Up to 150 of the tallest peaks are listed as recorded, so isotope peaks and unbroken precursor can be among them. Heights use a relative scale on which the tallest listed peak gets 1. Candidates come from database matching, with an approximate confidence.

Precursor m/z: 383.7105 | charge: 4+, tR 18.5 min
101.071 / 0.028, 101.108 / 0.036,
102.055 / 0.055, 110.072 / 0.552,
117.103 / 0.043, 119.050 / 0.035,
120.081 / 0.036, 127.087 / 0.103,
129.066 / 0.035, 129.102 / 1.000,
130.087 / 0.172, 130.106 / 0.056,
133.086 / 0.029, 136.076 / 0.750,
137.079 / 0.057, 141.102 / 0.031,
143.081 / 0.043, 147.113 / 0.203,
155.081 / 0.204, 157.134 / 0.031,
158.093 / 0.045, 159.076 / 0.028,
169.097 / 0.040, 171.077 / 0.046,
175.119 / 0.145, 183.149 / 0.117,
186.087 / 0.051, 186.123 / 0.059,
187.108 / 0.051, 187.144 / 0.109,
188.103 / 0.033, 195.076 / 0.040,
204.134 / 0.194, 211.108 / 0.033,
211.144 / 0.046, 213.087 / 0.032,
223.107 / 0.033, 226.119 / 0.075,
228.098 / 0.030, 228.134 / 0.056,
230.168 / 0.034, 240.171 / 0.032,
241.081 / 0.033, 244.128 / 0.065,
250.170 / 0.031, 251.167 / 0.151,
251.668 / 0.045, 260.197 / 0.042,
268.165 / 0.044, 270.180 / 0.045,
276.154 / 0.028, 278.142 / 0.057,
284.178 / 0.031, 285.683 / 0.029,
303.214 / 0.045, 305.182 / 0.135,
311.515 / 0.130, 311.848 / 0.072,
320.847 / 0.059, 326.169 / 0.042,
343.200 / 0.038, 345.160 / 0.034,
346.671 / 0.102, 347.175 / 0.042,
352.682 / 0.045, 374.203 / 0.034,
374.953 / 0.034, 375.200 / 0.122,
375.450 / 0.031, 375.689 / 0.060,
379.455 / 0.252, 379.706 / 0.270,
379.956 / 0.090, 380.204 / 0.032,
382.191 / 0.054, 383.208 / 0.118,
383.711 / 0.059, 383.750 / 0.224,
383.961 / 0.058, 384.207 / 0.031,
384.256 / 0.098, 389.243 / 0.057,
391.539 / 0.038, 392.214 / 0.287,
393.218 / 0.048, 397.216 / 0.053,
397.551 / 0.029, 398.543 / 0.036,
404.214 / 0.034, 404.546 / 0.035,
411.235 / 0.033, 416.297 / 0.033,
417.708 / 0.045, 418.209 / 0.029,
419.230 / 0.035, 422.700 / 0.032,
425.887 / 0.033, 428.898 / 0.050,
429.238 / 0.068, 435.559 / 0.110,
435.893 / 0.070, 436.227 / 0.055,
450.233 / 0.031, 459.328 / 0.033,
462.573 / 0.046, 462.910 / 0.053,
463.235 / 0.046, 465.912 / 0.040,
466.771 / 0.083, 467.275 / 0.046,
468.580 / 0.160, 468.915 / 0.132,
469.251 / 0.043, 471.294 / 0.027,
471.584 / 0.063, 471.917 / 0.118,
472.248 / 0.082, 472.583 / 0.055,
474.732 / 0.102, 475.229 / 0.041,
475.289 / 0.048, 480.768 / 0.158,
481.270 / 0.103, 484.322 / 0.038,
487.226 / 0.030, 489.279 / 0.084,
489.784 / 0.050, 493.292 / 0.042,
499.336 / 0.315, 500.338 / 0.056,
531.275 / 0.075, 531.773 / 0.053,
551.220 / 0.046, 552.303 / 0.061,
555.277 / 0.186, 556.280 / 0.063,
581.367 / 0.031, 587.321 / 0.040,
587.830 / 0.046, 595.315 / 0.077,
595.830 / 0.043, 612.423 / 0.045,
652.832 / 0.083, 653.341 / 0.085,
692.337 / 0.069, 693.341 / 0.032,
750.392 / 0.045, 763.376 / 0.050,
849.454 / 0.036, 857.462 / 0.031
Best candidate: KVDKLNAAHYSTGK
Match confidence: 0.99
Competing matches: nothing close
Modified residues: none
Formula: C67H110N20O21
Error: -1.7 ppm
Explained intensity: 58%
Organism: Homo sapiens
Measured neutral mass: 1530.813 Da
Ions assigned: 147.113 y1; 204.134 y2; 305.182 y3; 392.214 y4; 555.277 y5; 278.142 y5²⁺; 692.337 y6; 346.671 y6²⁺; 763.376 y7; 417.708 y8²⁺; 474.732 y9²⁺; 531.275 y10²⁺; 595.315 y11²⁺; 397.216 y11³⁺; 652.832 y12²⁺; 435.559 y12³⁺; 468.580 y13³⁺; 343.200 b3; 471.294 b4; 489.279 b9²⁺; 462.573 b13³⁺; 129.102 y1-H2O; 130.087 y1-NH3; 186.123 y2-H2O; 187.108 y2-NH3; 374.203 y4-H2O; 211.144 b2-NH3; 326.169 b3-NH3; 284.178 b5-NH3²⁺; 480.768 b9-NH3²⁺; 101.108 a1; 379.455 parent-NH3⁴⁺; 383.711 parent⁴⁺; 143.081 int AA; 158.093 int NA-CO; 159.076 int TG; 186.087 int NA; 228.134 int LN; 244.128 int DK; 110.072 imm H; 136.076 imm Y; 130.106 y1-H2O isotope; 137.079 imm Y isotope; 347.175 y6²⁺ isotope; 379.706 parent-NH3⁴⁺ isotope; 379.956 parent-NH3⁴⁺ 2nd isotope; 380.204 parent-NH3⁴⁺ 3rd isotope; 383.961 parent⁴⁺ isotope; 393.218 y4 isotope; 397.551 y11³⁺ isotope; 418.209 y8²⁺ isotope; 435.893 y12³⁺ isotope; 436.227 y12³⁺ 2nd isotope; 462.910 b13³⁺ isotope; 468.915 y13³⁺ isotope; 469.251 y13³⁺ 2nd isotope; 475.229 y9²⁺ isotope; 481.270 b9-NH3²⁺ isotope; 489.784 b9²⁺ isotope; 531.773 y10²⁺ isotope; 556.280 y5 isotope; 693.341 y6 isotope

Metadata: Species sampled: Homo sapiens. Sample details: strain: HEK293T; medium: DMEM with 10% fetal calf serum and 2 mM glutamine; method: Q Exactive, HCD, label-free. The digest was prepared with trypsin. The peptide ions were fragmented by HCD.